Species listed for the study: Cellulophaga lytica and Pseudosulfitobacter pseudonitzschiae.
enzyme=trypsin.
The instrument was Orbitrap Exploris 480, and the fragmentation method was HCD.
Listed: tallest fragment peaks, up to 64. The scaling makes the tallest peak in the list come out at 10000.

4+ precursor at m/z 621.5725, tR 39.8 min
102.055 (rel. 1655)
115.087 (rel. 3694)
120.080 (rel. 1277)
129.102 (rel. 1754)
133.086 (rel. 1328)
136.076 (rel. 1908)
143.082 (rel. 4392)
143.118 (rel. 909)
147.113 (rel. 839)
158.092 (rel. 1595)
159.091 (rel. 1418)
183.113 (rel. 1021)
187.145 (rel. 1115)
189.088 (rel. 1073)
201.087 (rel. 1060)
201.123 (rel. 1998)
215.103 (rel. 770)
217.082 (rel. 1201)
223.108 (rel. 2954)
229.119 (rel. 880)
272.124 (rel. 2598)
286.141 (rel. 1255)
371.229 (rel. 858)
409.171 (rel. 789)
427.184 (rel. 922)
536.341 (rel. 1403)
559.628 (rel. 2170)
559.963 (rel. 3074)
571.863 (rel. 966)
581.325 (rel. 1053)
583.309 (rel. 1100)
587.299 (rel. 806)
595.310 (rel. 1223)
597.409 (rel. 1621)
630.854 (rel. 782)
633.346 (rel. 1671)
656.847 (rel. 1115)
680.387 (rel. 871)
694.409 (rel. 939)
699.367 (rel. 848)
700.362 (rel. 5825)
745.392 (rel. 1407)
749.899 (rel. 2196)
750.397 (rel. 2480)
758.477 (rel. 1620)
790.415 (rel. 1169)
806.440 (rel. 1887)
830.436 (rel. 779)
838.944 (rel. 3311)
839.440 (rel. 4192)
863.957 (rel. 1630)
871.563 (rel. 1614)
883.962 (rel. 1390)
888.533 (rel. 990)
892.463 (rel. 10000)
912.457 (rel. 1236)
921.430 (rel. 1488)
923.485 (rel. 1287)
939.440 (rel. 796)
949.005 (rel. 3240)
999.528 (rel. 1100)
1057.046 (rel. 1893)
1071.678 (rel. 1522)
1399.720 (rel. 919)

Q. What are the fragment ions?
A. 102.055 imm(E); 115.087 a_2; 120.080 imm(F); 143.082 b_2; 158.092 y_1-NH3; 189.088 DT-CO internal; 201.087 AE internal; 201.123 EV-CO internal; 215.103 VD internal; 217.082 DT internal; 229.119 EV internal; 272.124 b_3; 286.141 LGD internal; 581.325 y_4; 583.309 y_9++; 595.310 y_15+++; 656.847 y_10++; 694.409 y_5; 749.899 y_12++; 750.397 y_12++ iso1; 806.440 y_13++; 863.957 y_14++; 892.463 y_15++; 923.485 y_7; 949.005 y_16++; 999.528 y_17++; 1057.046 y_18++; 1399.720 y_11

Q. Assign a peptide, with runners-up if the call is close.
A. AAEVDTLGDLVSFNKNDLMKFR [confident]

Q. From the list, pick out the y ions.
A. y4, y5, y7, y9, y10, y11, y12, y13, y14, y15, y16, y17 and y18.

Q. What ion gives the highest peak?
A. The peak at m/z 892.463 comes from y_15++, that is, the last 15 residues (GDLVSFNKNDLMKFR), charge 2+.

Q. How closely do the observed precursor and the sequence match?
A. theoretical_mz=621.5704; error=+3.3 ppm.